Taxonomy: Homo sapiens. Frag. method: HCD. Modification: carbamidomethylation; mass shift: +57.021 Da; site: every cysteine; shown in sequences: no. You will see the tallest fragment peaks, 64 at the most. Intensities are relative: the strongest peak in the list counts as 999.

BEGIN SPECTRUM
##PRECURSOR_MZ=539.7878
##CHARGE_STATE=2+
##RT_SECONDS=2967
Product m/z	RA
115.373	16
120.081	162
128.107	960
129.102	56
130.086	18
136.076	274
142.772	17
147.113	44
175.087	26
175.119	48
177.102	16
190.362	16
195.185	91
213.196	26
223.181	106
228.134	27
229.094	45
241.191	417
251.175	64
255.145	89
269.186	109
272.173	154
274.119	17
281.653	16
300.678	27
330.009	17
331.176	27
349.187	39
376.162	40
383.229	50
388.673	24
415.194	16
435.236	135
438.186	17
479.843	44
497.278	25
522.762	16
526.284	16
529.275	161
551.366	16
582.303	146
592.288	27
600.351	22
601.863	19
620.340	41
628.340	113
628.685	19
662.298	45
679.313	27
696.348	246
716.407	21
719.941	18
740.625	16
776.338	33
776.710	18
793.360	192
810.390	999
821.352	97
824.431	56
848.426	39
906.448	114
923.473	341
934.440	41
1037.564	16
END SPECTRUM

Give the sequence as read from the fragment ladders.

Since the precursor at m/z 539.7878 has charge 2+, its neutral mass is 1077.561 Da.

y series, read from the C-terminus, starting from water plus a proton (19.018):
y1 175.119: +156.101 = R
y2 272.173: +97.054 = P
y3 435.236: +163.063 = Y
y4 582.303: +147.067 = F
y5 696.348: +114.045 = N
y6 810.390: +114.042 = N
y7 923.473: +113.083 = L/I
Subtract the last y ion from the whole peptide (MH+): 155.10 = L/I with the terminal +42.01

b ladder (N-terminus first), start = proton (1.007):
b 269.186: +268.179 = a gap, not read here
b 383.229: +114.043 = N

[Acetyl]-LLNNFYPR is the matched peptide, and its calculated mass is 1077.561 Da. These steps cannot tell L from I.

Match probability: 0.99
Explained peaks:
y6 810.390
a1 128.107
a2 241.191
y7 923.473
Imm-Y 136.076
y5 696.348
y6-NH3 793.360
Imm-F 120.081
y2 272.173
y4 582.303
y3 435.236
y7-NH3 906.448
b2 269.186
y2-NH3 255.145
b2-H2O 251.175
b3 383.229
y1 175.119
NN internal 229.094
NNF internal 376.162
LN internal 228.134